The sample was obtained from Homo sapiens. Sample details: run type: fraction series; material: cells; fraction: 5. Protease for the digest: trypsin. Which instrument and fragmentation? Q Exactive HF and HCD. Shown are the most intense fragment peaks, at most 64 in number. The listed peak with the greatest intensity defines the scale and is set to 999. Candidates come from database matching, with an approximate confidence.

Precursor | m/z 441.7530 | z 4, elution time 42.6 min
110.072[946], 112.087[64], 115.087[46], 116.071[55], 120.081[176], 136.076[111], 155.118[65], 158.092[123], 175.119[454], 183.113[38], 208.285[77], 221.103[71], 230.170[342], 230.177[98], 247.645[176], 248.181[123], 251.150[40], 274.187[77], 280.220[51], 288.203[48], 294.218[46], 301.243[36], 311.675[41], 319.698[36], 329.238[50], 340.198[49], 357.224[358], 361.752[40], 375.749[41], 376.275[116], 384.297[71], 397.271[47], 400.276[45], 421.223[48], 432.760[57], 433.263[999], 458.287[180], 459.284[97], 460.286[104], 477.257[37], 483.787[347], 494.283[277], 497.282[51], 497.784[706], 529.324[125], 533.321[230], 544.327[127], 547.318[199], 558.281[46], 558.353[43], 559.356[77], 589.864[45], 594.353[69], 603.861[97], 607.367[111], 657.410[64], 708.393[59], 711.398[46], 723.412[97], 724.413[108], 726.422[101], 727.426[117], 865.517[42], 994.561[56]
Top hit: [TMT6plex]-K[TMT6plex]YDEVLHM[Oxidation]VR
Probability: 99%
Modifications: a TMT 6/10/11-plex tag on the N-terminus, a TMT 6/10/11-plex tag on K1 and oxidation on M8
Elemental formula: C73[13C]8H132N18[15N]2O21S
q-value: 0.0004
From protein: Coatomer subunit alpha (COPA, P53621)
Residues: 607-616
Observed mass: 1762.983 Da
Peak assignments:
110.072[946] (immonium H), 112.087[64] (immonium R-NH3), 115.087[46] (unknown), 116.071[55] (unknown), 120.081[176] (unknown), 136.076[111] (immonium Y), 155.118[65] (unknown), 158.092[123] (y1-NH3), 175.119[454] (y1), 183.113[38] (unknown), 208.285[77] (unknown), 221.103[71] (unknown), 230.170[342] (tag ion), 230.177[98] (unknown), 247.645[176] (unknown), 248.181[123] (unknown), 251.150[40] (int LH), 274.187[77] (y2), 280.220[51] (unknown), 288.203[48] (unknown), 294.218[46] (b1++), 301.243[36] (unknown), 311.675[41] (unknown), 319.698[36] (unknown), 329.238[50] (unknown), 340.198[49] (unknown), 357.224[358] (y3-CH4SO), 361.752[40] (unknown), 375.749[41] (b2++), 376.275[116] (unknown), 384.297[71] (unknown), 397.271[47] (unknown), 400.276[45] (unknown), 421.223[48] (y3), 432.760[57] (unknown), 433.263[999] (b3++), 458.287[180] (unknown), 459.284[97] (unknown), 460.286[104] (unknown), 477.257[37] (unknown), 483.787[347] (unknown), 494.283[277] (y4-CH4SO), 497.282[51] (unknown), 497.784[706] (b4++), 529.324[125] (unknown), 533.321[230] (unknown), 544.327[127] (unknown), 547.318[199] (b5++), 558.281[46] (y4), 558.353[43] (unknown), 559.356[77] (unknown), 589.864[45] (unknown), 594.353[69] (unknown), 603.861[97] (b6++), 607.367[111] (y5-CH4SO), 657.410[64] (unknown), 708.393[59] (unknown), 711.398[46] (unknown), 723.412[97] (unknown), 724.413[108] (unknown), 726.422[101] (unknown), 727.426[117] (unknown), 865.517[42] (b3), 994.561[56] (b4)